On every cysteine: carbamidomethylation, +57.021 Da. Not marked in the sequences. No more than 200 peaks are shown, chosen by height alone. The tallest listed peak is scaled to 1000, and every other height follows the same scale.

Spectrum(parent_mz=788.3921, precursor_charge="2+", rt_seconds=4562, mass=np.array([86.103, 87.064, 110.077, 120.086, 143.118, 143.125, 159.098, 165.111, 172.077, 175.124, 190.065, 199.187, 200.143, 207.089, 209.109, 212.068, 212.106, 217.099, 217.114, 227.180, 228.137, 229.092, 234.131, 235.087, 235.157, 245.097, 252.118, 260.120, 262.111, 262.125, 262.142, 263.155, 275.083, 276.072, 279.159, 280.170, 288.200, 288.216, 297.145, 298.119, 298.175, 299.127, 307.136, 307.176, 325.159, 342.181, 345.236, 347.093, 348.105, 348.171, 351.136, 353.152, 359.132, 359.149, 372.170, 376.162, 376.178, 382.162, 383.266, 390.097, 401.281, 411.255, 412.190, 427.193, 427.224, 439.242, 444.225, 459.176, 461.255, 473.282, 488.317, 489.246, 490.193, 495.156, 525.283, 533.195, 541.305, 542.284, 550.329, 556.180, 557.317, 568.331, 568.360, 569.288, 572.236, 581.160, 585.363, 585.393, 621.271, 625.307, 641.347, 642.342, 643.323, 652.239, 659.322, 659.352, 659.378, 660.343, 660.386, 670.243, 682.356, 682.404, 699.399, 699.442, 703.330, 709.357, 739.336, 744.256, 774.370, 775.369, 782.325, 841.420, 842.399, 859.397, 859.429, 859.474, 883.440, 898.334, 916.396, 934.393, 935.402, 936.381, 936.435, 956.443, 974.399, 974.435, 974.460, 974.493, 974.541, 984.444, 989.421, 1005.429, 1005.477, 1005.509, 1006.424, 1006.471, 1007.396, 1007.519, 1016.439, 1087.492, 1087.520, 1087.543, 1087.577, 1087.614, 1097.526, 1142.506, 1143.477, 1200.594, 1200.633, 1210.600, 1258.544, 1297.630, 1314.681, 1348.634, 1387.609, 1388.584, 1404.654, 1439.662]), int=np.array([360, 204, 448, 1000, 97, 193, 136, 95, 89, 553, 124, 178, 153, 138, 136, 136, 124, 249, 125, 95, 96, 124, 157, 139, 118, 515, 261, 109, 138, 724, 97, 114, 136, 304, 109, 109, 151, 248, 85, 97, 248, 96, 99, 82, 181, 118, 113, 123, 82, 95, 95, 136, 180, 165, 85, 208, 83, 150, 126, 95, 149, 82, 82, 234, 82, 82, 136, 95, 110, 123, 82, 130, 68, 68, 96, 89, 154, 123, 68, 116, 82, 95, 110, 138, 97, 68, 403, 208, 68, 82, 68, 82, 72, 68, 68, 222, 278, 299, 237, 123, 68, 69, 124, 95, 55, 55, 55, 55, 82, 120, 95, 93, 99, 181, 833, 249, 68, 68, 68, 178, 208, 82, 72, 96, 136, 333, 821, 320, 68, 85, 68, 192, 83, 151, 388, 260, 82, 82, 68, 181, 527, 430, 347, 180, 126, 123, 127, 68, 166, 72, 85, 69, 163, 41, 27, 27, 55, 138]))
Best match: FNNLIDCNPSIIR (secure)
PTMs: only the fixed ones | Formula: C68H110N20O21S | Calculated mass: 1574.7875 Da | Error: -11.3 ppm | From protein: Glycine--tRNA ligase beta subunit (glyS, A0A1A9HF59) | Protein positions: 555-567 | Protein's organism: Helicobacter pylori | Observed mass: 1574.770 Da | Residues whose order the peaks leave open: F1-N2
What each peak is:
| m/z | ion |
|---|---|
| 859.429 | y7 |
| 974.460 | y8 |
| 262.125 | b2 |
| 175.124 | y1 |
| 245.097 | b2-NH3 |
| 1087.543 | y9 |
| 585.363 | y5 |
| 298.175 | int(PSI) |
| 376.162 | b3 |
| 859.397 | b7-H2O |
| 359.132 | b3-NH3 |
| 1200.633 | y10 |
| 1314.681 | y11 |
| 234.131 | a2 |
| 288.200 | y2 |
| 401.281 | y3 |
| 974.399 | b8-NH3 |
| 489.246 | b4 |
| 699.399 | y6 |
| 568.360 | y5-NH3 |
| 842.399 | y7-NH3 |
| 956.443 | y8-H2O |
| 299.127 | int(NPS) |
| 348.171 | a3 |
| 841.420 | y7-H2O |
| 488.317 | y4 |
| 411.255 | int(PSII) |
| 682.404 | y6-NH3 |
| 1297.630 | y11-NH3 |

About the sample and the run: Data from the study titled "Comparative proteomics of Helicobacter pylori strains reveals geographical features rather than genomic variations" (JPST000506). Peptides were generated by digestion with trypsin.